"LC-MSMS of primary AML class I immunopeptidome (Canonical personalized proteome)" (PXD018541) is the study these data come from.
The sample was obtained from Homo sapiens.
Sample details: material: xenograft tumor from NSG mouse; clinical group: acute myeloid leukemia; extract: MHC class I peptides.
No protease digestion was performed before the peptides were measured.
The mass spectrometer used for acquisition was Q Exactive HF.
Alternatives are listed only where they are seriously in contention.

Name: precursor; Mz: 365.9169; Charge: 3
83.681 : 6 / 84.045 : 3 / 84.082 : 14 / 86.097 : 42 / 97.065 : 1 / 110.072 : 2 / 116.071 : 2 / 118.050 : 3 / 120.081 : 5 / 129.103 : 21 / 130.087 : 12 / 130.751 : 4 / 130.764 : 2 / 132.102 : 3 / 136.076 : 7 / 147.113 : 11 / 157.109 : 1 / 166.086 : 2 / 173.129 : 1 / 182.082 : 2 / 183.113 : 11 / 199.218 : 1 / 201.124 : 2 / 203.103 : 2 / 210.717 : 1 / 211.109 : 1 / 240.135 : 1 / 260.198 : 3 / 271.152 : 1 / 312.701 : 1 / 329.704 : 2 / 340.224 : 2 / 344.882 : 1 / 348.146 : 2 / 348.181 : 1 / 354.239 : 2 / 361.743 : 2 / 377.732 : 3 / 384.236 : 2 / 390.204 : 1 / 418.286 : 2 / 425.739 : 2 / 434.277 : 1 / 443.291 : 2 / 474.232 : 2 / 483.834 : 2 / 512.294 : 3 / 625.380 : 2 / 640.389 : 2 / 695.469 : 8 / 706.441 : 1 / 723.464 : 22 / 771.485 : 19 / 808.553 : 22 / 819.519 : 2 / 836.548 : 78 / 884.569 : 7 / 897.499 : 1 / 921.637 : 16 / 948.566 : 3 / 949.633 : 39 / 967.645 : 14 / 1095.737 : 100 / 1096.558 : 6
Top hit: RRLPTVLLK - confident, 99%
Formula: C50H94N16O11 | Precursor mass error: +0.1 ppm | Matched intensity: 75% | Backbone bonds with an ion: 5 of 8 | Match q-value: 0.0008 | Protein match: U3 small nucleolar ribonucleoprotein protein IMP3 (IMP3, Q9NV31) | Observed mass: 1094.729 Da
Interpreted peaks:
83.681 : 6 [none] / 84.045 : 3 [none] / 84.082 : 14 [K-NH3 immonium] / 86.097 : 42 [L/I immonium] / 97.065 : 1 [none] / 110.072 : 2 [none] / 116.071 : 2 [none] / 118.050 : 3 [none] / 120.081 : 5 [none] / 129.103 : 21 [y1-H2O] / 130.087 : 12 [y1-NH3] / 130.751 : 4 [none] / 130.764 : 2 [none] / 132.102 : 3 [none] / 136.076 : 7 [none] / 147.113 : 11 [y1] / 157.109 : 1 [b2(2+)] / 166.086 : 2 [none] / 173.129 : 1 [TV-CO internal] / 182.082 : 2 [none] / 183.113 : 11 [TV-H2O internal] / 199.218 : 1 [none] / 201.124 : 2 [TV internal] / 203.103 : 2 [none] / 210.717 : 1 [none] / 211.109 : 1 [none] / 240.135 : 1 [none] / 260.198 : 3 [y2] / 271.152 : 1 [none] / 312.701 : 1 [b5(2+)] / 329.704 : 2 [none] / 340.224 : 2 [none] / 344.882 : 1 [none] / 348.146 : 2 [none] / 348.181 : 1 [none] / 354.239 : 2 [none] / 361.743 : 2 [none] / 377.732 : 3 [none] / 384.236 : 2 [none] / 390.204 : 1 [none] / 418.286 : 2 [none] / 425.739 : 2 [none] / 434.277 : 1 [none] / 443.291 : 2 [none] / 474.232 : 2 [none] / 483.834 : 2 [none] / 512.294 : 3 [none] / 625.380 : 2 [none] / 640.389 : 2 [none] / 695.469 : 8 [a6] / 706.441 : 1 [b6-NH3] / 723.464 : 22 [b6] / 771.485 : 19 [none] / 808.553 : 22 [a7] / 819.519 : 2 [b7-NH3] / 836.548 : 78 [b7] / 884.569 : 7 [none] / 897.499 : 1 [none] / 921.637 : 16 [a8] / 948.566 : 3 [none] / 949.633 : 39 [b8] / 967.645 : 14 [none] / 1095.737 : 100 [parent] / 1096.558 : 6 [none]